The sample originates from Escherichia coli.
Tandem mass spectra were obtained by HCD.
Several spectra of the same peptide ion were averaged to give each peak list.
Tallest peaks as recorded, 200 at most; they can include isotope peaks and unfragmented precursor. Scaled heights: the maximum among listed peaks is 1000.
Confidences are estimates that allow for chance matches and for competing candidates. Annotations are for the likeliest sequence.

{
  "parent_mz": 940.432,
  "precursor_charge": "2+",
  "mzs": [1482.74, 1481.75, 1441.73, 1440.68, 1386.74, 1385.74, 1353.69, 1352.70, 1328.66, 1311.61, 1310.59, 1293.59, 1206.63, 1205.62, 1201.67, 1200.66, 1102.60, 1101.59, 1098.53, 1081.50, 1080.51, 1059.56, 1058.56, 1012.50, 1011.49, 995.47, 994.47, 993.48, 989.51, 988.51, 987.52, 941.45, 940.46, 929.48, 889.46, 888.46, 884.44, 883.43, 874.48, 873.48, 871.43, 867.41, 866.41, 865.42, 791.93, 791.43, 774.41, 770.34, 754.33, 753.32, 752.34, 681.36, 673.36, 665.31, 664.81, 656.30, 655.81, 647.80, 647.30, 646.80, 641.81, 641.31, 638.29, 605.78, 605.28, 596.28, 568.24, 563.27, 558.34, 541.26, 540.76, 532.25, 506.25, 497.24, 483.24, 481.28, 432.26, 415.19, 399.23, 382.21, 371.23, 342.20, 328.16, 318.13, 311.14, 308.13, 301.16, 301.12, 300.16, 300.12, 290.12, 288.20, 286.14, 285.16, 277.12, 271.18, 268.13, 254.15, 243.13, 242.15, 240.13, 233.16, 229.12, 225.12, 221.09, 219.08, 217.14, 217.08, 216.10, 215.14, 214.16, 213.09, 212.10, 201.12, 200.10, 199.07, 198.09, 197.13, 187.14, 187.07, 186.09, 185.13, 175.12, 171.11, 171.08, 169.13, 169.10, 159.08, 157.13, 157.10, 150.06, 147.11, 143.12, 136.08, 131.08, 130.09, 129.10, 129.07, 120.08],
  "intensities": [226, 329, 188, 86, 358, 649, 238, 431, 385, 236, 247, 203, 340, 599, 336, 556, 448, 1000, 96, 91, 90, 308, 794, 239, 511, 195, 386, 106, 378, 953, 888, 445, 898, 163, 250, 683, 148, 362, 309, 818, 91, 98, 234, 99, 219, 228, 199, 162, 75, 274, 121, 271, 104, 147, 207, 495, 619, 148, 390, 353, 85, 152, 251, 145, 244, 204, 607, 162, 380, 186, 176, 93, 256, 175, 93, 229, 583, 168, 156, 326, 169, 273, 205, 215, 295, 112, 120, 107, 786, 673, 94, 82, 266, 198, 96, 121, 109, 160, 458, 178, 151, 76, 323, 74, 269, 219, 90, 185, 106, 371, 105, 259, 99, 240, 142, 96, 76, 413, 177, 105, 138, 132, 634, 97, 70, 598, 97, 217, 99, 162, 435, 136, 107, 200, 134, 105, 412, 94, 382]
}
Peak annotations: 150.06 y1 +M; 221.09 y2 +A; 308.13 y3 +S; 242.15 b2 +QL; 770.34 b6; 883.43 b7 +L; 1011.49 b8 +Q; 506.25 b8++; 1098.53 b9 +S; 664.81 b11++ +ET; 1441.73 b12 +L; 290.12 y3-H2O; 225.12 b2-NH3; 638.29 b5-NH3; 752.34 b6-H2O; 753.32 b6-NH3; 865.42 b7-H2O; 866.41 b7-NH3; 993.48 b8-H2O; 994.47 b8-NH3; 497.24 b8-H2O++; 1080.51 b9-H2O; 1081.50 b9-NH3; 540.76 b9-H2O++; 541.26 b9-NH3++; 605.28 b10-H2O++; 1310.59 b11-H2O; 655.81 b11-H2O++; 214.16 a2; 300.12 internal SET-H2O; 318.13 internal SET; 120.08 immonium F; 301.12 internal SET-H2O isotope; 605.78 b10-H2O++ isotope; 656.30 b11-H2O++ isotope; 665.31 b11++ isotope; 754.33 b6-NH3 isotope; 867.41 b7-NH3 isotope; 884.44 b7 isotope; 995.47 b8-NH3 isotope; 1012.50 b8 isotope; 1311.61 b11-H2O isotope
Ranking:
1. QLEHFDLQSETLMSAM (99%)
Modifications: none; Molecular formula: C80H126N20O28S2; Monoisotopic mass: 1878.8492 Da; Share of listed intensity explained: 25%; Bonds covered: 10 of 15; From protein: High frequency lysogenization protein HflD (hflD, P25746); Taxon: Escherichia coli; Residues the ladder does not order: Q1-L2, E3-D6, E10-T11